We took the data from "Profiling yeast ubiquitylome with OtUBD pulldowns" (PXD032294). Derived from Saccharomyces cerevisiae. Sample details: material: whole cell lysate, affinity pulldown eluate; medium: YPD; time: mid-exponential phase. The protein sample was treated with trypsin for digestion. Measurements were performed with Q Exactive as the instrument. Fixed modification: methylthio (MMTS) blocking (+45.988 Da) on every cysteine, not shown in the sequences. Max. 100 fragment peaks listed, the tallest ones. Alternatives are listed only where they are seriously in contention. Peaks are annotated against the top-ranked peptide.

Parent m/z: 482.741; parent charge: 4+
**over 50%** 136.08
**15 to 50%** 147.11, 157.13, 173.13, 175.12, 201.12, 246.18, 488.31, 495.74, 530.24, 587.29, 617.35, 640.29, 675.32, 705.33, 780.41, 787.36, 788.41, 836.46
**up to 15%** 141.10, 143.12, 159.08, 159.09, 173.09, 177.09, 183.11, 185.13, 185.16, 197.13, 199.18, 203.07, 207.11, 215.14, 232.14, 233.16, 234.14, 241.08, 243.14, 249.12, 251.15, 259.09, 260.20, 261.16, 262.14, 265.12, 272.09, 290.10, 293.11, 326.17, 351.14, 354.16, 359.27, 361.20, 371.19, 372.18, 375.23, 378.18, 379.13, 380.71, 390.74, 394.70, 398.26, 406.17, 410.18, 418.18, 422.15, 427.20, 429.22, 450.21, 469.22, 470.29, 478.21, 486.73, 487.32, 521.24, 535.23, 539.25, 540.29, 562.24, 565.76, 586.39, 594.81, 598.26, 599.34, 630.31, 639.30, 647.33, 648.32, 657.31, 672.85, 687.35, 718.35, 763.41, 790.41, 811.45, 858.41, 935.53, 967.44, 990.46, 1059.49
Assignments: imm(Y) 136.08, y1 147.11, y5 617.35, y6 780.41, b10-H2O 2+ 530.24, y4 488.31, y2 246.18, b9 2+ 495.74, b6 675.32, b7 788.41, int(LS-CO) 173.13, int(LS) 201.12, b10 2+ 539.25, int(YE) 293.11, int(EL-CO) 215.14, y5-H2O 599.34, int(LS-H2O) 183.11, b11-H2O 2+ 565.76, int(EE) 259.09, int(SDS-H2O) 272.09, b5 562.24, int(EL) 243.14, y4-H2O 470.29, int(SA) 159.08, b9-H2O 2+ 486.73, int(HL) 251.15, int(YEE) 422.15, b8-H2O 2+ 429.22, b6-H2O 657.31, int(EEL) 372.18, int(SDS) 290.10, y3 359.27, b2 173.09, int(SD) 203.07, b10-H2O 1059.49, b9 990.46, b7 2+ 394.70, int(EEL-H2O) 354.16, int(YE-CO) 265.12, a6 647.33, int(EE-H2O) 241.08
Proposed sequence: ATDHHLLSDSAYEELVK (prob. 0.99)
Monoisotopic mass: 1926.9323 Da
Bond coverage: 12 of 16
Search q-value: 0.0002
From protein: Nuclear migration protein NUM1 (NUM1, Q00402)
Measured neutral mass: 1926.935 Da
Order taken from the database: A1-T2, D3-H5, S8-D9